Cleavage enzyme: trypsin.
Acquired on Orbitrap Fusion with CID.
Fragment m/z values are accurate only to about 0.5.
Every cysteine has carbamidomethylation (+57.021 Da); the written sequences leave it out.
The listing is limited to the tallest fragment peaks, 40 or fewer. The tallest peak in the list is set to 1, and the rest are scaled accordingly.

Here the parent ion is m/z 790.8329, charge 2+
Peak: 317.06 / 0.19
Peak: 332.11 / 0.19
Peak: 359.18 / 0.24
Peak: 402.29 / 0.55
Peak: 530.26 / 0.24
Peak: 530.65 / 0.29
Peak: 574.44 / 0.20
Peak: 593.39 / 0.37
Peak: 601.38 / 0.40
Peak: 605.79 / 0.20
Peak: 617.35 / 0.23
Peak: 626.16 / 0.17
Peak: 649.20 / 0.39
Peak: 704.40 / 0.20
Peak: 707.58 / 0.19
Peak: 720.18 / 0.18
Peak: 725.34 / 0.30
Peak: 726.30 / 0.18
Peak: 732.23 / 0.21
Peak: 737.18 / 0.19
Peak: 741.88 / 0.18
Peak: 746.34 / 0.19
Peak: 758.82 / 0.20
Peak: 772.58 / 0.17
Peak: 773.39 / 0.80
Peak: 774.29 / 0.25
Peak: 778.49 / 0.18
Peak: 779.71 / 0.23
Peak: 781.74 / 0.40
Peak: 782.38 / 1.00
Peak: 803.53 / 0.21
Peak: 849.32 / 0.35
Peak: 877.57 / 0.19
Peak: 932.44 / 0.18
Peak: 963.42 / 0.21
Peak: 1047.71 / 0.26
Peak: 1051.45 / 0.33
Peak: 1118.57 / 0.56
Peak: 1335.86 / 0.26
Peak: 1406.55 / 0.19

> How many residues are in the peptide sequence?
Number of residues: 14.

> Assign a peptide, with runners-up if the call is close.
SEDMADAEMAQQVR
Confidence in the match: 0.99

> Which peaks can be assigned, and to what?
b3 (332.11) | y3 (402.29) | y4 (530.26) | y5 (601.38) | b6 (649.20) | b7 (720.18) | parent-H2O++ (781.74) | b8 (849.32) | y8 (932.44) | y9 (1047.71) | b10 (1051.45) | y10 (1118.57) | b13 (1406.55)

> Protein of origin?
EXPERA domain-containing protein (AB1Y20_021354, A0AB34JIG3), residues 231 to 244.

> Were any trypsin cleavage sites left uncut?
Missed sites: 0.

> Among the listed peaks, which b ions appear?
b3, b6, b7, b8, b10 and b13.